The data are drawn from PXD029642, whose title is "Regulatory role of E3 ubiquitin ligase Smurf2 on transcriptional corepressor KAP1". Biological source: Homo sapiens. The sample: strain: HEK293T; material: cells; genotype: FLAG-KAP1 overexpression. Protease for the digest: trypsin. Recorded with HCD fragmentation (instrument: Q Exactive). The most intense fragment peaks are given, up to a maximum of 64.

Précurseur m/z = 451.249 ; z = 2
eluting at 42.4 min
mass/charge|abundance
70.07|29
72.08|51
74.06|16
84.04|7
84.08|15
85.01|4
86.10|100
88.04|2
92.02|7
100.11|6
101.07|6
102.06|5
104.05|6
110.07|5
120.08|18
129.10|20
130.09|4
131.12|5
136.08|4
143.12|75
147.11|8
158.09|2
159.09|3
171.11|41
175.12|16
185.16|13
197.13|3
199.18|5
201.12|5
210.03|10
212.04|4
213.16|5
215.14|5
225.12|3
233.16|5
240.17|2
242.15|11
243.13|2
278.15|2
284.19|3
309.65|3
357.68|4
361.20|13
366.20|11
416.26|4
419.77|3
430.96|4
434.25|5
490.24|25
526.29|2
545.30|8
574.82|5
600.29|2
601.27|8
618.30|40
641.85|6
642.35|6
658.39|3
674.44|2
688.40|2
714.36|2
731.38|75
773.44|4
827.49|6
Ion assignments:
  175.12 y1+
  361.20 y2+
  490.24 y3+
  618.30 y4+
  309.65 y4++
  731.38 y5+
  366.20 y5++
  171.11 b2+
  284.19 b3+
  158.09 y1-NH3+
  600.29 y4-H2O+
  601.27 y4-NH3+
  714.36 y5-NH3+
  357.68 y5-NH3++
  143.12 a2+
  185.16 internal VL-CO
  213.16 internal VL
  242.15 internal LQ
  72.08 immonium V
  84.04 immonium E-H2O
  86.10 immonium L/I
  101.07 immonium Q
  102.06 immonium E
  159.09 immonium W
Candidates:
1. AVLQEWR [very high]
Modified residues: none
Theoretical neutral mass: 900.4818 Da
Backbone bonds with an ion: 5 of 6
Species: Homo sapiens
Order taken from the database: A1-V2